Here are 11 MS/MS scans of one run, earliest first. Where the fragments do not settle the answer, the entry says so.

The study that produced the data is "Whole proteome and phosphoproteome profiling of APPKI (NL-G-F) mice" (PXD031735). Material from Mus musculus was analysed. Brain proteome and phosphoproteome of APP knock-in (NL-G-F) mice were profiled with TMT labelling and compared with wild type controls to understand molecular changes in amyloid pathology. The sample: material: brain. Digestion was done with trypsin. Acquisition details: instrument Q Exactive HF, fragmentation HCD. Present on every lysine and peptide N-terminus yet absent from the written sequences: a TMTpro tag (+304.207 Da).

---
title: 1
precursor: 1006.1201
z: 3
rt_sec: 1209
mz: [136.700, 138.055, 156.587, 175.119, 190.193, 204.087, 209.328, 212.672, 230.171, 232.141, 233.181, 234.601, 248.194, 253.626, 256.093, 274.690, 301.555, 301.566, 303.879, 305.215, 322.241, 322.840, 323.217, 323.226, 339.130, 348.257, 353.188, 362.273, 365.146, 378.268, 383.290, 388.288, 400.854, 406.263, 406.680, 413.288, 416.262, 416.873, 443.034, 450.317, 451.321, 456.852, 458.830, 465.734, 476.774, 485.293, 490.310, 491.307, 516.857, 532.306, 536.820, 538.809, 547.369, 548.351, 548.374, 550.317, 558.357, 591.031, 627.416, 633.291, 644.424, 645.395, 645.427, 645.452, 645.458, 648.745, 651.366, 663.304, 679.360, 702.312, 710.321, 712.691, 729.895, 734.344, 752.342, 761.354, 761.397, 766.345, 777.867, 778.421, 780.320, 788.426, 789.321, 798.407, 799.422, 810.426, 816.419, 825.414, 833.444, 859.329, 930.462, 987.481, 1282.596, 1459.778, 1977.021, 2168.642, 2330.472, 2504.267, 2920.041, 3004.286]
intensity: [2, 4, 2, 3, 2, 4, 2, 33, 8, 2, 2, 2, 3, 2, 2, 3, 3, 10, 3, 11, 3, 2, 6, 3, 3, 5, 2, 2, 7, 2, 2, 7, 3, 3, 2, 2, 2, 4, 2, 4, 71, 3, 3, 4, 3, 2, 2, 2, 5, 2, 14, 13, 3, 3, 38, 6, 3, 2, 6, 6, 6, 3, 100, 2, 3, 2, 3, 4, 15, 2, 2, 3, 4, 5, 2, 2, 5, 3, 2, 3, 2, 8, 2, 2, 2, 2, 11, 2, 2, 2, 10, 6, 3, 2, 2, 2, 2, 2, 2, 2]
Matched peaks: 451.321 (y1 +K), 548.374 (y2 +P), 274.690 (y2^2+), 645.427 (y3 +P), 323.217 (y3^2+), 406.263 (b1 +T), 550.317 (b3 +GS), 679.360 (b4 +E), 816.419 (b5 +H), 930.462 (b6 +N), 465.734 (b6^2+), 987.481 (b7 +G), 702.312 (b11^2+), 766.345 (b12^2+ +Q), 627.416 (y3-18), 734.344 (y11-18^2+), 532.306 (b3-18), 798.407 (b5-18), 1282.596 (b10-64), 378.268 (a1), 651.366 (a4), 788.426 (a5), 305.215 (cleaved tag)
Proposed peptide: TGSEHNGPM[Oxidation]DGQSGSETS[Phospho]PDPPK
Est. probability: 0.70
Other possibilities: TGSEHNGPM[Oxidation]DGQSGSET[Phospho]SPDPPK [0.15]; TGSEHNGPM[Oxidation]DGQSGS[Phospho]ETSPDPPK [0.10]; TGSEHNGPM[Oxidation]DGQS[Phospho]GSETSPDPPK [0.05]

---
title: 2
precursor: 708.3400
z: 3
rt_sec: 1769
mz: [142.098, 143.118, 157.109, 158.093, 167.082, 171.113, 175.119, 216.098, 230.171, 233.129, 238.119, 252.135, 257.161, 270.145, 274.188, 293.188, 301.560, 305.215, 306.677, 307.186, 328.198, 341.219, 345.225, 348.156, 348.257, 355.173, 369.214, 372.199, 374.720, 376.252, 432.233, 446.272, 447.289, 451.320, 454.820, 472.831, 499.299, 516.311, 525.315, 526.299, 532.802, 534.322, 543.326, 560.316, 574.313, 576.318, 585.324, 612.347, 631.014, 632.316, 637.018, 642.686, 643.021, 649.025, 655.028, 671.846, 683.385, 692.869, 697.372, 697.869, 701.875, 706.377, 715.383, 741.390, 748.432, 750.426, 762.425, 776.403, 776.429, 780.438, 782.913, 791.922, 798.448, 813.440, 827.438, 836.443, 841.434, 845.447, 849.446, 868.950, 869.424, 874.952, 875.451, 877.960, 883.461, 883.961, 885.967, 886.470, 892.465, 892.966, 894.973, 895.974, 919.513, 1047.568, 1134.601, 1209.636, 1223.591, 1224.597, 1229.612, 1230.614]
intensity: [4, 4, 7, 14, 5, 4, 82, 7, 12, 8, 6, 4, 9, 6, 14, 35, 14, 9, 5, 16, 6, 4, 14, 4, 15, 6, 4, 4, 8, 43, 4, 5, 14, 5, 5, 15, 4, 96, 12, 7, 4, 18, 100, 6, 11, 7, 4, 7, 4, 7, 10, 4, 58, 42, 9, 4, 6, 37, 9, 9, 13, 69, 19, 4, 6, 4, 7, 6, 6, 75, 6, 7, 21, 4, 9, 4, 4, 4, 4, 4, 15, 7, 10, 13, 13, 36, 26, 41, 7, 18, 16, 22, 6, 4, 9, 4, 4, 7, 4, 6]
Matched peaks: 175.119 (y1 +R), 274.188 (y2 +V), 345.225 (y3 +A), 446.272 (y4 +T), 543.326 (y5 +P), 376.252 (b1 +A), 447.289 (b2 +A), 157.109 (y1-18), 158.093 (y1-17), 257.161 (y2-17), 328.198 (y3-17), 525.315 (y5-18), 526.299 (y5-17), 612.347 (y6-98), 306.677 (y6-98^2+), 683.385 (y7-98), 780.438 (y8-98), 532.802 (y10-98^2+), 576.318 (y11-98^2+), 706.377 (y13-98^2+), 516.311 (b3-98), 776.429 (b5-98), 574.313 (b8-98^2+), 348.257 (a1), 143.118 (AV-28 internal), 171.113 (AV internal), 216.098 (SQ internal), 252.135 (PTA-18 internal), 270.145 (PTA internal), 348.156 (PYS internal), 369.214 (PTAV internal), 372.199 (SQR internal), 632.316 (PYSQR internal), 305.215 (cleaved tag)
Proposed peptide: AAS[Phospho]PYSQRPAS[Phospho]PTAVR
Est. probability: 0.99
Other possibilities: none
Mass error: +2.2 ppm; Matched intensity: 47%

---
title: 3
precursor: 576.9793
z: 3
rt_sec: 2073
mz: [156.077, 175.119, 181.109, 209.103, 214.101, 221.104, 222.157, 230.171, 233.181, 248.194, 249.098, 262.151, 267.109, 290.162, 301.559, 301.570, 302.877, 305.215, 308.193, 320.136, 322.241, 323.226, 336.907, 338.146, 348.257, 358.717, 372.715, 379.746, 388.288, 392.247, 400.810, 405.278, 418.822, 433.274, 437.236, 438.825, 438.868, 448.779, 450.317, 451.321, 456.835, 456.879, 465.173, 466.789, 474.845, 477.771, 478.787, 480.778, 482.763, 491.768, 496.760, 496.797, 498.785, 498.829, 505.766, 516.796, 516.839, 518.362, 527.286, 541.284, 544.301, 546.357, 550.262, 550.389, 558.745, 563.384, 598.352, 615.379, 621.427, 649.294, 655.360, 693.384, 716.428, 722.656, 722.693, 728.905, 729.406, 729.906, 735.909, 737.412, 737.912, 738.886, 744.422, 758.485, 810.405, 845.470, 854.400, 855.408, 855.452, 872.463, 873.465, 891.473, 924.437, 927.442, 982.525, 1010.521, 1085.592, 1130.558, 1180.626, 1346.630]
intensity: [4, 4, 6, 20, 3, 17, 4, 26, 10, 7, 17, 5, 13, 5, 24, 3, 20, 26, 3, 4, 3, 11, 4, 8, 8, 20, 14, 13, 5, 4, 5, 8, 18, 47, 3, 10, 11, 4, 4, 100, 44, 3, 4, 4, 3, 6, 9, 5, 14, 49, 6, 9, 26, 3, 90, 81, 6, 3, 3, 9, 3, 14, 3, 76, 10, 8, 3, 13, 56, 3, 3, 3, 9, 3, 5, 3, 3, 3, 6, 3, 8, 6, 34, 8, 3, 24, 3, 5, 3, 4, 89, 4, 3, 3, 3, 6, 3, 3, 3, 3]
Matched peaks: 451.321 (y1 +K), 550.389 (y2 +V), 621.427 (y3 +A), 758.485 (y4 +H), 379.746 (y4^2+), 433.274 (b1 +Q), 546.357 (b2 +L), 1085.592 (y7-98), 615.379 (b3-98), 744.422 (b4-98), 873.465 (b5-98), 1010.521 (b6-98), 505.766 (b6-98^2+), 541.284 (b7-98^2+), 1180.626 (b8-98), 405.278 (a1), 518.362 (a2), 181.109 (HA-28 internal), 209.103 (HA internal), 249.098 (EH-18 internal), 267.109 (EH internal), 320.136 (EHA-18 internal), 338.146 (EHA internal), 305.215 (cleaved tag)
Proposed peptide: QLS[Phospho]EEHAVK
Est. probability: 0.99
Other possibilities: none
Mass error: +3.2 ppm; Matched intensity: 50%

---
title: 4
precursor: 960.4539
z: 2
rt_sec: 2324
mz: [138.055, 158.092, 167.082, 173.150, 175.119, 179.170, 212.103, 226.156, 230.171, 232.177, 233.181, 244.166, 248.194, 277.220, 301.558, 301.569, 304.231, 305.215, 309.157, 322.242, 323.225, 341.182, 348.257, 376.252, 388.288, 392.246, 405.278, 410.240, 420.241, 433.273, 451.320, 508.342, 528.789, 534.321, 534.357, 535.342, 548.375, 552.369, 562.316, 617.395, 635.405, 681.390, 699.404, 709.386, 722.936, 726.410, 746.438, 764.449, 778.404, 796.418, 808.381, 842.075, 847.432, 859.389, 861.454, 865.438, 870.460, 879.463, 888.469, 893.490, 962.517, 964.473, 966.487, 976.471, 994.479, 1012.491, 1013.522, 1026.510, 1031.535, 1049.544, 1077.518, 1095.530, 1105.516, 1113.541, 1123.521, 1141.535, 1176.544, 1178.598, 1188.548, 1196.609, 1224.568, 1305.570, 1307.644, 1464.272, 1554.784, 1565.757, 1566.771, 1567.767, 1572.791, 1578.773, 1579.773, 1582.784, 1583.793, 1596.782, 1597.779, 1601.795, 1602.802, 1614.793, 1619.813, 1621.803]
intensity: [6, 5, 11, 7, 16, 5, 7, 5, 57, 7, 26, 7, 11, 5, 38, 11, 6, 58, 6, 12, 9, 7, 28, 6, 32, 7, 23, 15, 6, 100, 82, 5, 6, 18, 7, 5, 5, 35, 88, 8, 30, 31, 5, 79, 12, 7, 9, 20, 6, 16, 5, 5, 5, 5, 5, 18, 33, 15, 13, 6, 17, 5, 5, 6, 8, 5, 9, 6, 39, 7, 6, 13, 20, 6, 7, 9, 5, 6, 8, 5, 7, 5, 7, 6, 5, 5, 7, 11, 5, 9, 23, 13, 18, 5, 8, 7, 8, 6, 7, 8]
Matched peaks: 451.320 (y1 +K), 552.369 (y2 +T), 699.404 (y3 +M[Oxidation]), 433.273 (b1 +Q), 562.316 (b2 +E), 709.386 (b3 +F), 796.418 (b4 +S), 534.357 (y2-18), 535.342 (y2-17), 635.405 (y3-64), 764.449 (y4-64), 893.490 (y5-64), 1026.510 (y6-98), 1113.541 (y7-98), 778.404 (b4-18), 865.438 (b5-98), 994.479 (b6-98), 1123.521 (b7-98), 405.278 (a1), 534.321 (a2), 681.390 (a3), 305.215 (cleaved tag)
Proposed peptide: QEFSS[Phospho]EEM[Oxidation]TK
Est. probability: 0.80
Other possibilities: QEFSSEEM[Oxidation]T[Phospho]K [0.20]

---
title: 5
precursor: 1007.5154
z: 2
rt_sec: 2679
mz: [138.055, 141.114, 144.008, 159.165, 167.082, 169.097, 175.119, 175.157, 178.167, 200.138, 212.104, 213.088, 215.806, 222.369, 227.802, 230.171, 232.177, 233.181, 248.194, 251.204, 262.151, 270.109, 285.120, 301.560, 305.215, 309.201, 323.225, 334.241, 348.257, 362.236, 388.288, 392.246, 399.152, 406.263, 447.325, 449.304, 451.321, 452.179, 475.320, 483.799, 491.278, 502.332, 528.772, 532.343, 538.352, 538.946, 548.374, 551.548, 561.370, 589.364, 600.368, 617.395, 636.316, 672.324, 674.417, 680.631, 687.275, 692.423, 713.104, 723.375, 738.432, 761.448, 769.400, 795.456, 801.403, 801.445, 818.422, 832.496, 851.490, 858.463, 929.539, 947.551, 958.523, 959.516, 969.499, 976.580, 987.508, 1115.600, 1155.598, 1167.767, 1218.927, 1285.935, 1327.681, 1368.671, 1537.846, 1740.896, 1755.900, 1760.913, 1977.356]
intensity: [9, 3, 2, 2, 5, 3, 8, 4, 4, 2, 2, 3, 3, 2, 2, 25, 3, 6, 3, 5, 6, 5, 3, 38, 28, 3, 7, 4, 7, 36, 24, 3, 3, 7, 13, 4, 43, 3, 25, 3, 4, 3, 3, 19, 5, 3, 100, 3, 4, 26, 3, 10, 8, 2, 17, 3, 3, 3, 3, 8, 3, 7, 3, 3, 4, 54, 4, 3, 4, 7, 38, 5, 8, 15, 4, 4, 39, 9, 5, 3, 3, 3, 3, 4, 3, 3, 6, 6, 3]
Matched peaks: 451.321 (y1 +K), 548.374 (y2 +P), 362.236 (b1 +G), 475.320 (b2 +L), 532.343 (b3 +G), 589.364 (b4 +G), 801.445 (b6 +PD), 858.463 (b7 +G), 987.508 (b8 +E), 1155.598 (b10 +PA), 617.395 (y3-98), 674.417 (y4-98), 761.448 (y5-98), 929.539 (y7-98), 1115.600 (y9-98), 1327.681 (y11-98), 969.499 (b8-18), 1368.671 (b13-98), 334.241 (a1), 447.325 (a2), 561.370 (a4), 959.516 (a8), 958.523 (prec-98^2+), 169.097 (PA internal), 212.104 (GGP internal), 213.088 (PD internal), 270.109 (GPD internal), 399.152 (PDGE internal), 305.215 (cleaved tag)
Proposed peptide: GLGGPDGEPASGS[Phospho]PK
Est. probability: 0.95
Other possibilities: none
Mass error: +4.8 ppm; Matched intensity: 63%

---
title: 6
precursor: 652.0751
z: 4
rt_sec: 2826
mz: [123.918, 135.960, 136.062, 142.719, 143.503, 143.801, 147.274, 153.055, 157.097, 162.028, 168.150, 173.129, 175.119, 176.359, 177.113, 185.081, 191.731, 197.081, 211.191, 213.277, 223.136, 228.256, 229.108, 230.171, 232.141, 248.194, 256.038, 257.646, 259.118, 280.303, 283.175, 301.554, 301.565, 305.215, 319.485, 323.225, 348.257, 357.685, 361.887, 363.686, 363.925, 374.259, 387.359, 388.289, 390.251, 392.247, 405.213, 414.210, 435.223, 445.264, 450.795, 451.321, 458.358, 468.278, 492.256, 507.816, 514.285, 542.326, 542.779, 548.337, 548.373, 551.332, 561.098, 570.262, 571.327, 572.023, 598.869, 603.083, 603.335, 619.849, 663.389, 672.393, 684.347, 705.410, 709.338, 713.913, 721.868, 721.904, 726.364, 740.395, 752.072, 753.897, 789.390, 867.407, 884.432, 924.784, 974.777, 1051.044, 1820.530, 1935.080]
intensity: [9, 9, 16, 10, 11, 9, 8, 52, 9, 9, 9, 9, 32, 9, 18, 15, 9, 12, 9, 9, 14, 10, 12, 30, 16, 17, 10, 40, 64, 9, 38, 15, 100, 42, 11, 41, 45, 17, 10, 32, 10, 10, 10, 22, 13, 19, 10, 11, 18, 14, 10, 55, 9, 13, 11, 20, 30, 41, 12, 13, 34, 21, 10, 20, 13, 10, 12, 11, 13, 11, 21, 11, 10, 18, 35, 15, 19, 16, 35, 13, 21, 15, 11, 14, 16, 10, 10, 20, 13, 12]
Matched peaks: 175.119 (y1 +R), 232.141 (y2 +G), 445.264 (y4 +GR), 223.136 (y4^2+), 468.278 (b1 +Y), 450.795 (b2^2+ +K), 507.816 (b3^2+ +N), 514.285 (y5-98), 257.646 (y5-98^2+), 726.364 (y7-98), 363.686 (y7-98^2+), 414.210 (y8-98^2+), 884.432 (y9-98), 492.256 (y10-98^2+), 542.779 (y11-98^2+), 542.326 (b4-98^2+), 598.869 (b5-98^2+), 663.389 (b6-98^2+), 713.913 (b7-98^2+), 753.897 (b7-18^2+), 305.215 (cleaved tag)
Proposed peptide: YKNS[Phospho]LETVGTPDS[Phospho]GRGR
Est. probability: 0.98
Other possibilities: none
Mass error: +4.5 ppm; Matched intensity: 27%

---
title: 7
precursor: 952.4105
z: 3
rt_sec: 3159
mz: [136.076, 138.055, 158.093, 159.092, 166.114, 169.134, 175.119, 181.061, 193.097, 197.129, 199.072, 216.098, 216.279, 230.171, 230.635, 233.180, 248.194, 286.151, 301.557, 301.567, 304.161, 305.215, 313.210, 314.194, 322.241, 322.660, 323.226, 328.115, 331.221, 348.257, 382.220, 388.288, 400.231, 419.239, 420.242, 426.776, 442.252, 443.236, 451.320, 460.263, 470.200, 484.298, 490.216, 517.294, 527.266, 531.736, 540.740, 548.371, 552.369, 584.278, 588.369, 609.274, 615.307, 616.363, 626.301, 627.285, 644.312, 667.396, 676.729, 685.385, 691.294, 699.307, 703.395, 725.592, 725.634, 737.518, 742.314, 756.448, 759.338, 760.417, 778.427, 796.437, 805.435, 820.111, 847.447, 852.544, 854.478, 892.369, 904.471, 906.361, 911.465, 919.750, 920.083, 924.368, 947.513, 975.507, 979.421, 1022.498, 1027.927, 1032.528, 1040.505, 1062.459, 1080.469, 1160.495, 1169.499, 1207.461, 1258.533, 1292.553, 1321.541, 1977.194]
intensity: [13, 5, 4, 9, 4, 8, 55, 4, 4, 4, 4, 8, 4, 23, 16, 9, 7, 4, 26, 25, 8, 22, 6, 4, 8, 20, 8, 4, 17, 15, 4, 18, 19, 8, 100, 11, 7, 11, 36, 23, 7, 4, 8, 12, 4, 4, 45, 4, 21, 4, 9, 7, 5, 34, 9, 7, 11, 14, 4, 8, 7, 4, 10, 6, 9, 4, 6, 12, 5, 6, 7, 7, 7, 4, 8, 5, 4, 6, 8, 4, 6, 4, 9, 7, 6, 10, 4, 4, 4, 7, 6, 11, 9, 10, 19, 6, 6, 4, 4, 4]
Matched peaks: 175.119 (y1 +R), 331.221 (y2 +R), 166.114 (y2^2+), 460.263 (y3 +E), 230.635 (y3^2+), 420.242 (b1 +D), 517.294 (b2 +P), 616.363 (b3 +V), 703.395 (b4 +S), 760.417 (b5 +G), 847.447 (b6 +S), 904.471 (b7 +G), 975.507 (b8 +A), 1032.528 (b9 +G), 158.093 (y1-17), 313.210 (y2-18), 314.194 (y2-17), 442.252 (y3-18), 443.236 (y3-17), 644.312 (y5-98), 322.660 (y5-98^2+), 759.338 (y6-98), 979.421 (y8-98), 490.216 (y8-98^2+), 1080.469 (y9-98), 540.740 (y9-98^2+), 691.294 (y11-98^2+), 1027.927 (y19-98^2+), 1169.499 (y22-98^2+), 685.385 (b4-18), 588.369 (a3), 947.513 (a8), 919.750 (prec-98^3+), 169.134 (PV-28 internal), 197.129 (PV internal), 216.098 (NT internal), 286.151 (ER internal), 136.076 (Y immonium), 159.092 (W immonium), 305.215 (cleaved tag), 920.083 (prec-98^3+ M+1)
Proposed peptide: DPVSGSGAGNTEWDTGYDS[Phospho]DERR
Est. probability: 0.99
Other possibilities: none
Mass error: +3.3 ppm; Matched intensity: 54%

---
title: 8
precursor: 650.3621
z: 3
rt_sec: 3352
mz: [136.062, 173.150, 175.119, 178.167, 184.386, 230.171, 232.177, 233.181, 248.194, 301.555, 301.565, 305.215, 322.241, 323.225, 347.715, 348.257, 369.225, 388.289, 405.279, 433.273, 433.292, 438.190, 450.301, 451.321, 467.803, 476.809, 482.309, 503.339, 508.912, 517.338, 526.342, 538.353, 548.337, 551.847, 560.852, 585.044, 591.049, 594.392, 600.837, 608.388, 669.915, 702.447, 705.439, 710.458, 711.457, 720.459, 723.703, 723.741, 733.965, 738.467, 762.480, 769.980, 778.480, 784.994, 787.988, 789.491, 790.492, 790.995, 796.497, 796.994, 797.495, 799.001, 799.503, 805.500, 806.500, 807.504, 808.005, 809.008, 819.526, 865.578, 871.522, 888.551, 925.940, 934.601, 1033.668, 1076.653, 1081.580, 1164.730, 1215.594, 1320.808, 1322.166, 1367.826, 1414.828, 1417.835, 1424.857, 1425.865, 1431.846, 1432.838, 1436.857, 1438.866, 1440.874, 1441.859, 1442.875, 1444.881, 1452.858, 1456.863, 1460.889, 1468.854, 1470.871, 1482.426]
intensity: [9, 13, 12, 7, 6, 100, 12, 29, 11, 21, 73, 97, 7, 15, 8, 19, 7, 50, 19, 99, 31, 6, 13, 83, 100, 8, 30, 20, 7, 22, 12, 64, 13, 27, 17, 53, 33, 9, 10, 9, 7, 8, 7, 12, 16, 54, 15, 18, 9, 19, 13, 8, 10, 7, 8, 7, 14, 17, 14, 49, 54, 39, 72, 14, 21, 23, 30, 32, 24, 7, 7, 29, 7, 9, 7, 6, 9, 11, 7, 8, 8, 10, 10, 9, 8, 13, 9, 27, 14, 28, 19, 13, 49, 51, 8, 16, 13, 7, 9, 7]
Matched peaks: 451.321 (y1 +K), 538.353 (y2 +S), 433.273 (b1 +Q), 865.578 (b2 +K), 433.292 (b2^2+), 720.459 (y4-98), 819.526 (y5-98), 934.601 (b3-98), 467.803 (b3-98^2+), 1033.668 (b4-98), 517.338 (b4-98^2+), 600.837 (b5-98^2+), 405.279 (a1), 305.215 (cleaved tag)
Proposed peptide: QKS[Phospho]VS[Phospho]LSK
Est. probability: 0.98
Other possibilities: none
Mass error: +1.4 ppm; Matched intensity: 28%

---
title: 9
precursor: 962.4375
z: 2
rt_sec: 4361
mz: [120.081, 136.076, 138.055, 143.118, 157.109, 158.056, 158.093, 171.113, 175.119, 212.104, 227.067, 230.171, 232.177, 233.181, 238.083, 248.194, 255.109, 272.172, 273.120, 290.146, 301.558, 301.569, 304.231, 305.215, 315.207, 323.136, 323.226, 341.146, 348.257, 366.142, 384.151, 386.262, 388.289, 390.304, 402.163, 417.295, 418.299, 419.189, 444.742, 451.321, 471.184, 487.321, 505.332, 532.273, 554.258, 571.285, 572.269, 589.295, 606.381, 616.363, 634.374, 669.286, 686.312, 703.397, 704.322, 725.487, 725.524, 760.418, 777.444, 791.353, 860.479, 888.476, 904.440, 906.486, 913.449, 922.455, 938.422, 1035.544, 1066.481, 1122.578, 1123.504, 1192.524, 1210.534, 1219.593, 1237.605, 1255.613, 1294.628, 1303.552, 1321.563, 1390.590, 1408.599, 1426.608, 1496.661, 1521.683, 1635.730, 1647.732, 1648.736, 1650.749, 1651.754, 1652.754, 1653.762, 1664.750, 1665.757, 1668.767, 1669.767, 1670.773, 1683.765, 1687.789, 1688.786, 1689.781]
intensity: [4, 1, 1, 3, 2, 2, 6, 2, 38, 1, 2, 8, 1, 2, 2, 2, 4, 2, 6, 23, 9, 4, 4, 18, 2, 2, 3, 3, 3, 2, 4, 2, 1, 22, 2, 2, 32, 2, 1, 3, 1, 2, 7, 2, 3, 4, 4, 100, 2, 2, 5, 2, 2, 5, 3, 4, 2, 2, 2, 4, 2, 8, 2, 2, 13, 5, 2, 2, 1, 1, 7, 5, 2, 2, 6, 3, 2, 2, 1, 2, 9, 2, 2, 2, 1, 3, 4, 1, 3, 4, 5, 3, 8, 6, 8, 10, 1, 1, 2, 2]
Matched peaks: 175.119 (y1 +R), 290.146 (y2 +D), 419.189 (y3 +E), 532.273 (y4 +L), 589.295 (y5 +G), 704.322 (y6 +D), 791.353 (y7 +S), 938.422 (y8 +F), 1066.481 (y9 +Q), 1123.504 (y10 +G), 418.299 (b1 +I), 505.332 (b2 +S), 634.374 (b3 +E), 157.109 (y1-18), 158.093 (y1-17), 273.120 (y2-17), 402.163 (y3-17), 571.285 (y5-18), 572.269 (y5-17), 686.312 (y6-18), 1192.524 (y11-98), 1321.563 (y12-98), 1408.599 (y13-98), 487.321 (b2-18), 616.363 (b3-18), 703.397 (b4-98), 760.418 (b5-98), 888.476 (b6-98), 1035.544 (b7-98), 1122.578 (b8-98), 1237.605 (b9-98), 1294.628 (b10-98), 390.304 (a1), 606.381 (a3), 913.449 (prec-98^2+), 143.118 (GL-28 internal), 171.113 (GL internal), 120.081 (F immonium), 305.215 (cleaved tag)
Proposed peptide: ISES[Phospho]GQFSDGLEDR
Est. probability: 0.99
Other possibilities: none
Mass error: +1.1 ppm; Matched intensity: 67%

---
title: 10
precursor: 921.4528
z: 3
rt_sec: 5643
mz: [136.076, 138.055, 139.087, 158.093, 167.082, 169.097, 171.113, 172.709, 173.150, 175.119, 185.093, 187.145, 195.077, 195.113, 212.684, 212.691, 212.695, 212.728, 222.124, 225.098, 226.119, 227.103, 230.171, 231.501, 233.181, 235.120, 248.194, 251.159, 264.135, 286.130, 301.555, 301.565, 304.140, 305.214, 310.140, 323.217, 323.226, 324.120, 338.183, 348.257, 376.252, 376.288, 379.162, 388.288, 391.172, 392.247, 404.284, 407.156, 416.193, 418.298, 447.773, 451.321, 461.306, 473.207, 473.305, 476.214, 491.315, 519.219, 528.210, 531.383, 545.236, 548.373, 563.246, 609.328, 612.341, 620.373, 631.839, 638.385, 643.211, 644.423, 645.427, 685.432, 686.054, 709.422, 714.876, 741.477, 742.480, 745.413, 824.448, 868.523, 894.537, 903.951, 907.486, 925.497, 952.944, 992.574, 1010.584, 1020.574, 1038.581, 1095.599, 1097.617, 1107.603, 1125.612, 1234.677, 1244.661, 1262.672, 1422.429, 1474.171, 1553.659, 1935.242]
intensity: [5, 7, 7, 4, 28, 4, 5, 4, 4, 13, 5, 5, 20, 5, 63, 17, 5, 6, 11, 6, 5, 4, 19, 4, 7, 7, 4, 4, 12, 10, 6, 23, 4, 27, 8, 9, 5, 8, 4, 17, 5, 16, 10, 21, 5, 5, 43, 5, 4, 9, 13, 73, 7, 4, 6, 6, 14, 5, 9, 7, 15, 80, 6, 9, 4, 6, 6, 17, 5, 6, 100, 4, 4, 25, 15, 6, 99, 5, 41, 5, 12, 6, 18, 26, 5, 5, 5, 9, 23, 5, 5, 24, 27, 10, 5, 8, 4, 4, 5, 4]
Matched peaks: 451.321 (y1 +K), 548.373 (y2 +P), 645.427 (y3 +P), 323.217 (y3^2+), 742.480 (y4 +P), 404.284 (b1 +V), 491.315 (b2 +S), 638.385 (b3 +F), 709.422 (b4 +A), 824.448 (b5 +D), 925.497 (b6 +T), 1038.581 (b7 +I), 1125.612 (b8 +S), 1262.672 (b9 +H), 631.839 (b9^2+), 473.305 (b2-18), 620.373 (b3-18), 907.486 (b6-18), 1020.574 (b7-18), 1107.603 (b8-18), 1244.661 (b9-18), 714.876 (b11-98^2+), 376.288 (a1), 1010.584 (a7), 1097.617 (a8), 1234.677 (a9), 195.113 (PP internal), 225.098 (SH internal), 227.103 (PE internal), 235.120 (HP internal), 338.183 (ISH internal), 305.214 (cleaved tag)
Proposed peptide: VSFADTISHPS[Phospho]PETS[Phospho]PPPK
Est. probability: 0.80
Other possibilities: VSFADTISHPS[Phospho]PET[Phospho]SPPPK [0.15]

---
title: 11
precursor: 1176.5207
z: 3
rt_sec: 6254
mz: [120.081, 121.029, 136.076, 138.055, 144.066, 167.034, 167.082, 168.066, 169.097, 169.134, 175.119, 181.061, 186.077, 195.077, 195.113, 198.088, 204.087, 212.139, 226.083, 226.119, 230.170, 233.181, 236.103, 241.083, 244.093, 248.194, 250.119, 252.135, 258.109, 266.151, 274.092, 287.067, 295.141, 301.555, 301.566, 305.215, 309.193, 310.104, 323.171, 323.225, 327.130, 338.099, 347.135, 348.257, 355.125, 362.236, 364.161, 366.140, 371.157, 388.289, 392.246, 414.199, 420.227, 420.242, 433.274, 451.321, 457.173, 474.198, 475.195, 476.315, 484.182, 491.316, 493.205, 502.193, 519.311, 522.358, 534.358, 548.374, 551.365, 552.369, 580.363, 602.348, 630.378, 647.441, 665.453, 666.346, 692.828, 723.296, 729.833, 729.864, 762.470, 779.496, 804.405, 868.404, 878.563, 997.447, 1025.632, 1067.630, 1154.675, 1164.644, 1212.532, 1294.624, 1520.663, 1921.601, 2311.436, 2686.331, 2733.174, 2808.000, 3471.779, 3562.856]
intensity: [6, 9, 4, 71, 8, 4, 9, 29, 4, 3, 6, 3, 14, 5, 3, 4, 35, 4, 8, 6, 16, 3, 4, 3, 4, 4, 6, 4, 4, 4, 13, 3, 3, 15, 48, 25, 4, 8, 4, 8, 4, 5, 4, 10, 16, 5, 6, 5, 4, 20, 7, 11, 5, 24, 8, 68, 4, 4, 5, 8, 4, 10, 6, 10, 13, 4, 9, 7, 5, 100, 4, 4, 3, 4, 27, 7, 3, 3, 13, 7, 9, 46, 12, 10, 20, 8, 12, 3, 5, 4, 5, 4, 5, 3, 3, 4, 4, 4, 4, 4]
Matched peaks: 451.321 (y1 +K), 552.369 (y2 +T), 665.453 (y3 +I), 779.496 (y4 +N), 878.563 (y5 +V), 1025.632 (y6 +F), 1154.675 (y7 +E), 420.242 (b1 +D), 519.311 (b2 +V), 666.346 (b3 +M[Oxidation]), 868.404 (b5 +SD), 997.447 (b6 +E), 1212.532 (b8 +TN), 534.358 (y2-18), 647.441 (y3-18), 762.470 (y4-17), 602.348 (b3-64), 804.405 (b5-64), 1520.663 (b11-64), 392.246 (a1), 491.316 (a2), 120.081 (F immonium), 305.215 (cleaved tag)
Proposed peptide: DVM[Oxidation]SDETNNEETES[Phospho]PS[Phospho]QEFVNITK
Est. probability: 0.40
Other possibilities: DVM[Oxidation]SDETNNEET[Phospho]ES[Phospho]PSQEFVNITK [0.35]; DVM[Oxidation]SDET[Phospho]NNEETES[Phospho]PSQEFVNITK [0.10]; DVM[Oxidation]SDETNNEET[Phospho]ESPS[Phospho]QEFVNITK [0.05]